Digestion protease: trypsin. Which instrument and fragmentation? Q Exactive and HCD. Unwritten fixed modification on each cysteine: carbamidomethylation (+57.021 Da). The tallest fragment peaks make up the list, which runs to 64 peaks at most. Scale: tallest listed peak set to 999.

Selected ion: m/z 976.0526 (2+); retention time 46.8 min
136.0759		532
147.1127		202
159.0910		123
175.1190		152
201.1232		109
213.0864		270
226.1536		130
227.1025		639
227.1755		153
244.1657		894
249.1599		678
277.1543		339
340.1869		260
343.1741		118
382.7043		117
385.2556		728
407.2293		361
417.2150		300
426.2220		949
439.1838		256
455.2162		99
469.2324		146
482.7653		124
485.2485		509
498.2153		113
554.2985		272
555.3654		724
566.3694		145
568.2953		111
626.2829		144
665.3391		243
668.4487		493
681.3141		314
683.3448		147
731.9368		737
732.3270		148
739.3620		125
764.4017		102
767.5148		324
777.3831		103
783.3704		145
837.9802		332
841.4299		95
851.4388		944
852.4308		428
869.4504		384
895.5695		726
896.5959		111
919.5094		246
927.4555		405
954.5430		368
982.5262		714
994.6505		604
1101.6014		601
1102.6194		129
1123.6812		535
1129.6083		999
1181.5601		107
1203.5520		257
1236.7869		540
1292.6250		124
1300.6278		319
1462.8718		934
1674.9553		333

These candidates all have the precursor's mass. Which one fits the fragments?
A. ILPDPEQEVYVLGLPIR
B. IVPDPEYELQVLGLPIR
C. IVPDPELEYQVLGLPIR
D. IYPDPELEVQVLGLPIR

The answer is D. The b and y ions that match come to 8 for A, 7 for B, 7 for C and 15 for D.

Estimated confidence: 99%
Ions assigned: imm. Y = 136.08, y1 = 175.12, a2 = 249.16, b2 = 277.15, internal PEL = 340.19, y3 = 385.26, internal PDPE = 439.18, internal DPEL = 455.22, internal PELE = 469.23, y5 = 555.37, internal PELEV = 568.30, y6 = 668.45, internal PDPELE = 681.31, y13++ = 731.94, y7 = 767.51, y15++ = 837.98, y8 = 895.57, y16++ = 919.51, y9 = 994.65, y10 = 1123.68, y11 = 1236.79, y13 = 1462.87, y15 = 1674.96